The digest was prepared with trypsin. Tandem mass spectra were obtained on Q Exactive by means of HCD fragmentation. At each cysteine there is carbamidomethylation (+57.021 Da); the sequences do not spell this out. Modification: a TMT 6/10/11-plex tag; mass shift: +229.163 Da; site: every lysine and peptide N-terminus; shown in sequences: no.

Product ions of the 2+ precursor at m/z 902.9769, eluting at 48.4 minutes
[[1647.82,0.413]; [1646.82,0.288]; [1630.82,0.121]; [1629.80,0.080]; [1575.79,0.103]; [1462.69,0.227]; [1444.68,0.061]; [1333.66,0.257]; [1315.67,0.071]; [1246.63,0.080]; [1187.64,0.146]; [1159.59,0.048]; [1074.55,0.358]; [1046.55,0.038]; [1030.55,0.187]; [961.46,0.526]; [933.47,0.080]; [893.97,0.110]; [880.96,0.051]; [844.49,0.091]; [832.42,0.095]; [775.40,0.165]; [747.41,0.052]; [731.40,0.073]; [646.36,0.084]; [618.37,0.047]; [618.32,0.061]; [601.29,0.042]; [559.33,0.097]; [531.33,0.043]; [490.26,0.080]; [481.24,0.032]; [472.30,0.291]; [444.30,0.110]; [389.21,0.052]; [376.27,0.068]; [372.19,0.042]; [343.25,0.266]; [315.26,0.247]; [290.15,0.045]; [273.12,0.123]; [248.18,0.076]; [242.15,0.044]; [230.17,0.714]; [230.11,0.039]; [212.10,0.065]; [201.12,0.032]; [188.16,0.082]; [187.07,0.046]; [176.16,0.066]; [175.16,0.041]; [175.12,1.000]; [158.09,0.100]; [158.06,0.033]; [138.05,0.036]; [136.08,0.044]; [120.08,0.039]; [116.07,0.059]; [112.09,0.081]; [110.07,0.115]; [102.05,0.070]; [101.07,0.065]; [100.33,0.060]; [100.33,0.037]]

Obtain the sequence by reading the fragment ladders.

The precursor, m/z 902.9769 with charge state 2+, has neutral mass 1803.939 Da.

From a start of water plus a proton (19.018), the y ions read from the C-terminal end:
y1 175.12: +156.10 = R
y2 290.15: +115.03 = D
y3 389.21: +99.06 = V
y4 490.26: +101.05 = T
y5 618.32: +128.06 = Q
y6 731.40: +113.08 = L/I
y7 844.49: +113.09 = L/I
y(n) 1030.55: +186.06 = a gap (could be W, or A + D, or E + G, in either order)
y(n) 1159.59: +129.04 = E
y(n) 1246.63: +87.04 = S
y(n) 1333.66: +87.03 = S
y(n) 1462.69: +129.03 = E
Final y -> MH+: 342.26 = L/I with the terminal +229.16

b series read N-terminus first; origin at a proton (1.007):
b1 343.25: +342.24 = L/I with the terminal +229.16
b2 472.30: +129.05 = E
b3 559.33: +87.03 = S
b4 646.36: +87.03 = S
b5 775.40: +129.04 = E
b6 832.42: +57.02 = G
b7 961.46: +129.04 = E
b8 1074.55: +113.09 = L/I
b9 1187.64: +113.09 = L/I

LESSEGEIIQTVDR, calculated mass 1803.942 Da, is the peptide that was matched. The masses do not tell L from I, so that choice is not read from the ladders.

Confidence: almost certain
Peak labels:
101.07  Imm-Q
102.05  Imm-E
112.09  Imm-R-17
158.09  y1-17
175.12  y1
187.07  int(EG)
201.12  int(TV)
212.10  int(QT-18)
230.11  int(QT)
230.17  cleaved tag
242.15  int(IQ)
273.12  y2-17
290.15  y2
315.26  a1
343.25  b1
372.19  y3-17
389.21  y3
444.30  a2
472.30  b2
490.26  y4
531.33  a3
559.33  b3
601.29  y5-17
618.32  y5
618.37  a4
646.36  b4
731.40  y6
747.41  a5
775.40  b5
832.42  b6
844.49  y7
893.97  p-18^2+
933.47  a7
961.46  b7
1030.55  y9
1046.55  a8
1074.55  b8
1159.59  y10
1187.64  b9
1246.63  y11
1333.66  y12
1444.68  y13-18
1462.69  y13